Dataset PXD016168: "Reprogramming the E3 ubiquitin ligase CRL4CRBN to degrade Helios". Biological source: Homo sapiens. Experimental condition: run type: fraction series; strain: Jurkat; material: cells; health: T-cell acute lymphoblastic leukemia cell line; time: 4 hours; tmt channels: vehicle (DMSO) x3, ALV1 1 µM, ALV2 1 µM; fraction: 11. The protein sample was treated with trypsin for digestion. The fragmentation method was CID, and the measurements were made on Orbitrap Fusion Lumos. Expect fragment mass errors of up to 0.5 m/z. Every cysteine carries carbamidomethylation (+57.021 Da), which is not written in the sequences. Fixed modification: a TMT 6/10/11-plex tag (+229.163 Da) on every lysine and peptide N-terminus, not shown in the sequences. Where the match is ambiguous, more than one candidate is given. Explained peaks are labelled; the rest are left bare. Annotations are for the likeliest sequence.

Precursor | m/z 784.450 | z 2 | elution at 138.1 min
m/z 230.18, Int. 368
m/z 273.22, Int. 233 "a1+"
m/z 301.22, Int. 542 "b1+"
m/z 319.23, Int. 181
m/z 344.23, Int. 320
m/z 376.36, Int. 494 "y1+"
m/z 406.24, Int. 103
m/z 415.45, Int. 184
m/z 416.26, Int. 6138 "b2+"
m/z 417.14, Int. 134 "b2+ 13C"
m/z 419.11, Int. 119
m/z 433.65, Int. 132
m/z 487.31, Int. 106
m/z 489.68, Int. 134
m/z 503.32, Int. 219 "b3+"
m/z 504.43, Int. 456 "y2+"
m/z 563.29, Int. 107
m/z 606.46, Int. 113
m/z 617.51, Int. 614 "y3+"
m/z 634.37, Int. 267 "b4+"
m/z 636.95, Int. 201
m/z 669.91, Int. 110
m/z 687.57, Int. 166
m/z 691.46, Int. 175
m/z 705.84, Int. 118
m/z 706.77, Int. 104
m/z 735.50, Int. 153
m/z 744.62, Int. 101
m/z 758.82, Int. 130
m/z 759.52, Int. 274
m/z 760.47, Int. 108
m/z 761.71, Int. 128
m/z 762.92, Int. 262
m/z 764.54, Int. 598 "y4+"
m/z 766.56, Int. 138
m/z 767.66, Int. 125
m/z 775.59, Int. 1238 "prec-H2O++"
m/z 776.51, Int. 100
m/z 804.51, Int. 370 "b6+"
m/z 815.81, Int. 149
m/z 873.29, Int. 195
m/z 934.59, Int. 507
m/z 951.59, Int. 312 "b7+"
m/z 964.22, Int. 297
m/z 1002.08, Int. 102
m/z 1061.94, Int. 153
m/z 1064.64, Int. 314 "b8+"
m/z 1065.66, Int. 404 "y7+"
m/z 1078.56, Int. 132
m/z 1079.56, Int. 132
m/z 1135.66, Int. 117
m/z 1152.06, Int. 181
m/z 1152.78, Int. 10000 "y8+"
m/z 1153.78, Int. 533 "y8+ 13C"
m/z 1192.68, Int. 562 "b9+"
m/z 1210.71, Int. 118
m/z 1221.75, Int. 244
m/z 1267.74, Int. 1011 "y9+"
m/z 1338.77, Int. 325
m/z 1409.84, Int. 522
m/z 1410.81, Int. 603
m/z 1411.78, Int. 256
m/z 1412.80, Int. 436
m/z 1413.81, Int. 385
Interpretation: AN[+0.9840]SMGLFLQK
Reliability: 95%
Also possible: none
Calculated mass: 1566.8845 Da
Matched intensity: 73%
Cleavages seen: 8 of 9
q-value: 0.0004
From protein: Squalene synthase (FDFT1, P37268)
Residues: 204-213
Order not shown by the fragments: G5-L6